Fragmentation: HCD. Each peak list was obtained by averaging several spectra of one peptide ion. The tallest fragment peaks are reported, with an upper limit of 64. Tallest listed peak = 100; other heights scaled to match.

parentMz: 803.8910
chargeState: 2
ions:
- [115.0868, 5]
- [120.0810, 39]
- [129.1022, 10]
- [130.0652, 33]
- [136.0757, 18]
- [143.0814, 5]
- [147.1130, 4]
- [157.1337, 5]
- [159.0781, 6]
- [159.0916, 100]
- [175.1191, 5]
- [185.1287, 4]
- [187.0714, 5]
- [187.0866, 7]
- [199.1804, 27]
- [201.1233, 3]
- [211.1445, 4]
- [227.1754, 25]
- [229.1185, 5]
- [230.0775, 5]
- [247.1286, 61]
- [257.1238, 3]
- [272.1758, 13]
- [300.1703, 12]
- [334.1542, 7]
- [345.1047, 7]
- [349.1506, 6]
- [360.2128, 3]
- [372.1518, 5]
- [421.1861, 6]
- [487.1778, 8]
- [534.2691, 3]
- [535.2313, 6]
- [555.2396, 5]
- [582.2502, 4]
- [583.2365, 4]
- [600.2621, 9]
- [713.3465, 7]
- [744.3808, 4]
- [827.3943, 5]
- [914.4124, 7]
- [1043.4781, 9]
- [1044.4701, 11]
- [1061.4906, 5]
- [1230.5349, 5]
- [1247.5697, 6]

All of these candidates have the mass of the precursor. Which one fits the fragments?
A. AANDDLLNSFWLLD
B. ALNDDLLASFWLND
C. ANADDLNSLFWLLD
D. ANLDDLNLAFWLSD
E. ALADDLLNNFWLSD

(A)
Matches among the b and y ions: 12 for A, 1 for B, 9 for C, 1 for D and 2 for E.

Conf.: confident, 99%
Fragment assignments:
| m/z | ion |
|---|---|
| 115.0868 | a2 |
| 120.0810 | immonium F |
| 143.0814 | b2 |
| 159.0916 | immonium W |
| 199.1804 | int(LL-CO) |
| 227.1754 | int(LL) |
| 229.1185 | y2-H2O |
| 230.0775 | int(ND) |
| 247.1286 | y2 |
| 257.1238 | b3 |
| 272.1758 | int(WL-CO) |
| 300.1703 | int(WL) |
| 334.1542 | int(FW) |
| 345.1047 | int(NDD) |
| 349.1506 | int(NSF) |
| 360.2128 | y3 |
| 372.1518 | b4 |
| 421.1861 | int(SFW) |
| 487.1778 | b5 |
| 534.2691 | int(SFWL) |
| 535.2313 | int(NSFW) |
| 582.2502 | b6-H2O |
| 583.2365 | b6-NH3 |
| 600.2621 | b6 |
| 713.3465 | b7 |
| 827.3943 | b8 |
| 914.4124 | b9 |
| 1043.4781 | b10-H2O |
| 1044.4701 | b10-NH3 |
| 1061.4906 | b10 |
| 1230.5349 | b11-NH3 |
| 1247.5697 | b11 |